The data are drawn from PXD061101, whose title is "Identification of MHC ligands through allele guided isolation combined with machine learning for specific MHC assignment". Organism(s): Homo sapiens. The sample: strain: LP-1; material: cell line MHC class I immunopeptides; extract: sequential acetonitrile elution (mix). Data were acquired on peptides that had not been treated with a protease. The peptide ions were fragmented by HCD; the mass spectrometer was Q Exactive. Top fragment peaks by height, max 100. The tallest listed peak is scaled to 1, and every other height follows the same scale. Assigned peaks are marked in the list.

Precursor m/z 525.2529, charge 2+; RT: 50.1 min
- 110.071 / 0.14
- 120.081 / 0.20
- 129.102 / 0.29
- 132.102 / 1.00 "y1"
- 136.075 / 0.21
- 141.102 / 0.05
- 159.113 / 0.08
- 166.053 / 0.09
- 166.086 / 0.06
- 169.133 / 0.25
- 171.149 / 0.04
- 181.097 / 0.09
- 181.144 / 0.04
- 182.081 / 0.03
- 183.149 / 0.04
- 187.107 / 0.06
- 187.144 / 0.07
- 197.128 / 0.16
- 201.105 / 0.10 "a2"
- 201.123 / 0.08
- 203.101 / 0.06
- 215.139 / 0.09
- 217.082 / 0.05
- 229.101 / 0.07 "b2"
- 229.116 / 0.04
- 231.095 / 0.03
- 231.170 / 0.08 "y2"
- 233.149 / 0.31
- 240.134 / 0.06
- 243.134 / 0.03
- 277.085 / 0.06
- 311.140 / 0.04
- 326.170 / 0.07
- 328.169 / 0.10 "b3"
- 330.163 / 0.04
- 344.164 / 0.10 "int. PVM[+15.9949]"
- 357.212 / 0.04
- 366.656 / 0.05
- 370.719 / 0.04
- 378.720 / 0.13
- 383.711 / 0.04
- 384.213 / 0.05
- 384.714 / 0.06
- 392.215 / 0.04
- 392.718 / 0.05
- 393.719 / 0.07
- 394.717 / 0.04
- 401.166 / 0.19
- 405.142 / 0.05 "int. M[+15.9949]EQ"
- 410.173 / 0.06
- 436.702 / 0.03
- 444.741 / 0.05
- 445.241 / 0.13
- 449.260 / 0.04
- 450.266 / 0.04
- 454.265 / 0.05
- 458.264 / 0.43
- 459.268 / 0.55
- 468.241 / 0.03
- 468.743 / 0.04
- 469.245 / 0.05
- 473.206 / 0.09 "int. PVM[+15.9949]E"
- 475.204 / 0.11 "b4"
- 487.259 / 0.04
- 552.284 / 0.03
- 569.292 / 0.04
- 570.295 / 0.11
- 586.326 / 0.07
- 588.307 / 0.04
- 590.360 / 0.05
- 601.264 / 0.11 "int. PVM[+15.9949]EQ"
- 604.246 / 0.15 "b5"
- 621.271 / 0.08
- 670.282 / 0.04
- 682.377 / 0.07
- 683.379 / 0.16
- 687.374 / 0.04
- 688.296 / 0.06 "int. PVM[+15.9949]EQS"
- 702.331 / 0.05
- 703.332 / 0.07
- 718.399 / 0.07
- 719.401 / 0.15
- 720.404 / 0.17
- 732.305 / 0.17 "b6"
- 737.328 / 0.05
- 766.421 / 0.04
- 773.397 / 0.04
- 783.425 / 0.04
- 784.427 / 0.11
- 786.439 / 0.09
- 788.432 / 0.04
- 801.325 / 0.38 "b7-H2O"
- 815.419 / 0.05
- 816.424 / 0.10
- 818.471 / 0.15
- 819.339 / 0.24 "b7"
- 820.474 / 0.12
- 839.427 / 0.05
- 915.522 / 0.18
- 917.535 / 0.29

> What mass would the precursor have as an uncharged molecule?
Subtract 1.00728 from the m/z and multiply the result by 2: 1048.491 Da.

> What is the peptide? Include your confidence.
1) MPVM[+15.9949]EQSVL [95%]

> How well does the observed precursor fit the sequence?
Calculation gives m/z 525.2539, hence an error of -2.0 ppm.

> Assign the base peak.
Assignment for m/z 132.102: y1, i.e. the last residue (L), charge 1+.